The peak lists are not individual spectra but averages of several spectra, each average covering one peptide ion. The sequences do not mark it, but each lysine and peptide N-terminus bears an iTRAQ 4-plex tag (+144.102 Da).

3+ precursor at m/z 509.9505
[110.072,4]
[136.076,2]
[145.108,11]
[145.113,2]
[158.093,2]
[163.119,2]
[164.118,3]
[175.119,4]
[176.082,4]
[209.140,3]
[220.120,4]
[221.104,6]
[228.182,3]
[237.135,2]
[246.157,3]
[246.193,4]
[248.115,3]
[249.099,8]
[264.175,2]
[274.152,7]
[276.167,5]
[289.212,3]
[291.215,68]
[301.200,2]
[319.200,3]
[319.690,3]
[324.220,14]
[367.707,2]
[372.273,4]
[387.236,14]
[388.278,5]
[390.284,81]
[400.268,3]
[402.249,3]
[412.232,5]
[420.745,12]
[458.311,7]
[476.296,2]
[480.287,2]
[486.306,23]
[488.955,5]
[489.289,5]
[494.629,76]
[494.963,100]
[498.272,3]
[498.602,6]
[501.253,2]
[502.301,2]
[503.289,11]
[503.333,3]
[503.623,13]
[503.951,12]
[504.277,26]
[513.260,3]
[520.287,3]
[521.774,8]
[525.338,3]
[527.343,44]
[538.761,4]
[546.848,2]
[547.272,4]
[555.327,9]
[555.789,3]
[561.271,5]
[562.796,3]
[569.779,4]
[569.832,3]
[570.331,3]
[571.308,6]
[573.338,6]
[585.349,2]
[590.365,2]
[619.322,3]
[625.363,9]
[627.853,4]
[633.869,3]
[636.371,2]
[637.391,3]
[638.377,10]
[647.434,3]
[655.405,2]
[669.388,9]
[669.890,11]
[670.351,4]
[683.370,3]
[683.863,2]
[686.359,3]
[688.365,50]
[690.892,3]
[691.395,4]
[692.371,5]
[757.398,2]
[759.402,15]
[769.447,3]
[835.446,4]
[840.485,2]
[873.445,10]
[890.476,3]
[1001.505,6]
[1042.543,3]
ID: ELVSDANQHVK 99%
Modifications: only the fixed ones | Formula: C60[13C]6H110N18[15N]2O21 | Order taken from the database: none
Marked peaks: 110.072 -> imm H, 145.108 -> whole tag, 209.140 -> internal HV-CO, 237.135 -> internal HV, 246.157 -> a1, 264.175 -> y3 2+, 274.152 -> b1, 291.215 -> y1, 319.690 -> y4-NH3 2+, 372.273 -> y2-H2O, 387.236 -> b2, 390.284 -> y2, 412.232 -> y6-NH3 2+, 420.745 -> y6 2+, 458.311 -> a3, 486.306 -> b3, 503.951 -> parent-H2O 3+, 504.277 -> parent-NH3 3+, 513.260 -> y8-NH3 2+, 521.774 -> y8 2+, 527.343 -> y3, 555.327 -> b4-H2O, 561.271 -> b9-NH3 2+, 562.796 -> y9-NH3 2+, 571.308 -> y9 2+, 573.338 -> b4, 619.322 -> b10 2+, 627.853 -> y10 2+, 637.391 -> y4-H2O, 638.377 -> y4-NH3, 655.405 -> y4, 670.351 -> b5-H2O, 688.365 -> b5, 759.402 -> b6, 769.447 -> y5, 840.485 -> y6, 873.445 -> b7, 1001.505 -> b8, 1042.543 -> y8

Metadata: Taxon: Plasmodium falciparum. Ion dissociation was performed by HCD.